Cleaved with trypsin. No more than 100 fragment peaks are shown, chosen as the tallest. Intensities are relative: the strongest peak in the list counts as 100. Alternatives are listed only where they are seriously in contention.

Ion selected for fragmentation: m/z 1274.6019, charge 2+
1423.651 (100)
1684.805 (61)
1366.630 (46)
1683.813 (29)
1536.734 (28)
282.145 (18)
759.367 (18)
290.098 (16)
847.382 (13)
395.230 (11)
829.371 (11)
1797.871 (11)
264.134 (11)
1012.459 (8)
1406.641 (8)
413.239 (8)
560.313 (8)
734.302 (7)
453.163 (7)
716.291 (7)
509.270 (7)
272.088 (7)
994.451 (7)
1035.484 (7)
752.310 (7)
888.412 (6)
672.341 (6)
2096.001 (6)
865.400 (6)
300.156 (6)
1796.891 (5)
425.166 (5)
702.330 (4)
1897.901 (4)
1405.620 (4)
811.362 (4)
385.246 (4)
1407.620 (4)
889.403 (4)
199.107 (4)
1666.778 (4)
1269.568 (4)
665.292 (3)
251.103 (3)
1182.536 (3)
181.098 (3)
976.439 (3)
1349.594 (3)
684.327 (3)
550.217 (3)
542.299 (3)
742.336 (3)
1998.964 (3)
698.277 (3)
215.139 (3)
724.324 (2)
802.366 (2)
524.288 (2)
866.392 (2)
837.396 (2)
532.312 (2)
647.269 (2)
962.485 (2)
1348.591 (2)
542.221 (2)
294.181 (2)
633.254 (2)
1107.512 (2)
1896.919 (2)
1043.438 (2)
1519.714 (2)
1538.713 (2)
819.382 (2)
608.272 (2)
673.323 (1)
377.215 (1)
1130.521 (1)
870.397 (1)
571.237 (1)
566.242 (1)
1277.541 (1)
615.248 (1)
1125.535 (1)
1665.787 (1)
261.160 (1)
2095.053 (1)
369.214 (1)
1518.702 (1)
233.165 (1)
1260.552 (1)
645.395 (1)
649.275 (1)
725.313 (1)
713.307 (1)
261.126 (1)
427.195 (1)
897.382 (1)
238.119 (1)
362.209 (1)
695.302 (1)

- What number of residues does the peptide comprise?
  22 residues long.

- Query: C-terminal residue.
  Residue: lysine (K).

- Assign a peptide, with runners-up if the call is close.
  SSDYPTTIFIGPSFFESYNTFK
Probability: 99%

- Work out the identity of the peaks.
  181.098 is internal PT-H2O | 199.107 is internal PT | 215.139 is internal TI | 233.165 is internal IF-CO | 251.103 is internal SY | 261.160 is internal IF | 272.088 is b3-H2O | 282.145 is internal PTT-H2O | 290.098 is b3 | 294.181 is y2 | 300.156 is internal PTT | 362.209 is internal TIF | 377.215 is y3-H2O | 395.230 is y3 | 413.239 is internal PTTI | 425.166 is a4 | 453.163 is b4 | 509.270 is y4 | 550.217 is b5 | 608.272 is internal PSFFE | 633.254 is b6-H2O | 672.341 is y5 | 695.302 is internal PSFFES | 734.302 is b7-H2O | 742.336 is y6-NH3 | 752.310 is b7 | 759.367 is y6 | 837.396 is a8 | 847.382 is b8-H2O | 865.400 is b8 | 870.397 is y7-H2O | 888.412 is y7 | 994.451 is b9-H2O | 1012.459 is b9 | 1035.484 is y8 | 1125.535 is b10 | 1182.536 is y9 | 1269.568 is y10 | 1349.594 is y11-NH3 | 1366.630 is b13 | 1405.620 is y12-H2O | 1406.641 is y12-NH3 | 1423.651 is y12 | 1518.702 is y13-H2O | 1519.714 is y13-NH3 | 1536.734 is y13 | 1665.787 is y14-H2O | 1666.778 is y14-NH3 | 1683.813 is y14 | 1796.891 is y15 | 1897.901 is y16 | 1998.964 is y17 | 2096.001 is y18

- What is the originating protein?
  Glycoside hydrolase family 79 protein (SMACR_00213, A0A8S9A5L5), residues 107 to 128.

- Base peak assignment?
  m/z 1423.651 = y12; the last 12 residues (GPSFFESYNTFK), charge 1+.

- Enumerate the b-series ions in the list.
  b3, b4, b5, b7, b8, b9, b10 and b13.

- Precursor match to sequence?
  The theoretical m/z is 1274.5996, which gives an error of +1.8 ppm.